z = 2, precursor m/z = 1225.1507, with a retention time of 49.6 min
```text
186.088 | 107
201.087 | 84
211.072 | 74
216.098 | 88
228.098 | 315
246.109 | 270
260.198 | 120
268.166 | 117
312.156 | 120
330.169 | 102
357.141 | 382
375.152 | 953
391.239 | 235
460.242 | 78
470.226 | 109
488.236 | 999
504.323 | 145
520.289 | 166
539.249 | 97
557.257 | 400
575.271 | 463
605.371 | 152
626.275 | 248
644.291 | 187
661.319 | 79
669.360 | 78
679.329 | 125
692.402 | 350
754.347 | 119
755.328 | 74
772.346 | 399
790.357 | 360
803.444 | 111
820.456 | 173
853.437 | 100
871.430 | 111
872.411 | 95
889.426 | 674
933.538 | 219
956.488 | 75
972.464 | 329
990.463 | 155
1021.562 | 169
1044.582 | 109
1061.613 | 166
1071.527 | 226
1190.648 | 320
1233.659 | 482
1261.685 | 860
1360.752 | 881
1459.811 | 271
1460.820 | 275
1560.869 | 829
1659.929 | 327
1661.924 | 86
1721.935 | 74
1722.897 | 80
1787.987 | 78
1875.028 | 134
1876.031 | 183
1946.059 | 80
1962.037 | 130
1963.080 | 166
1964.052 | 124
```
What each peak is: 488.236 = b4, 375.152 = b3, 1360.752 = y12, 1261.685 = y11, 1560.869 = y14, 889.426 = b8, 575.271 = b5, 557.257 = b5-H2O, 772.346 = b7-H2O, 357.141 = b3-H2O, 790.357 = b7, 692.402 = y6, 972.464 = b9-H2O, 1659.929 = y15, 1190.648 = y10, 228.098 = b2-H2O, 1460.820 = y13 M+1, 1459.811 = y13, 246.109 = b2, 391.239 = y3, 1071.527 = b10-H2O, 933.538 = y8, 644.291 = b6-H2O, 1876.031 = y17 M+1, 820.456 = y7, 1061.613 = y9, 990.463 = b9, 605.371 = y5, 504.323 = y4, 1875.028 = y17, 1962.037 = y18, 312.156 = SEL-H2O internal, 260.198 = y2, 803.444 = y7-NH3, 470.226 = b4-H2O, 1044.582 = y9-NH3, 330.169 = SEL internal, 872.411 = b8-NH3, 216.098 = SQ internal, 201.087 = AE internal, 460.242 = a4, 1787.987 = y16
Putative peptide: [Carbamidomethyl]-TSELSSQVTVVAEQLQSTIMLK
Match probability: 0.75
Precursor neutral mass: 2448.287 Da

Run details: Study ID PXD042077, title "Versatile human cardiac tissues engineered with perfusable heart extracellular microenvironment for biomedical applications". The sample was sourced from Sus scrofa domesticus. Experimental condition: material: decellularized heart extracellular matrix hydrogel. Digest: trypsin. How were the spectra acquired? On Q Exactive HF, using HCD.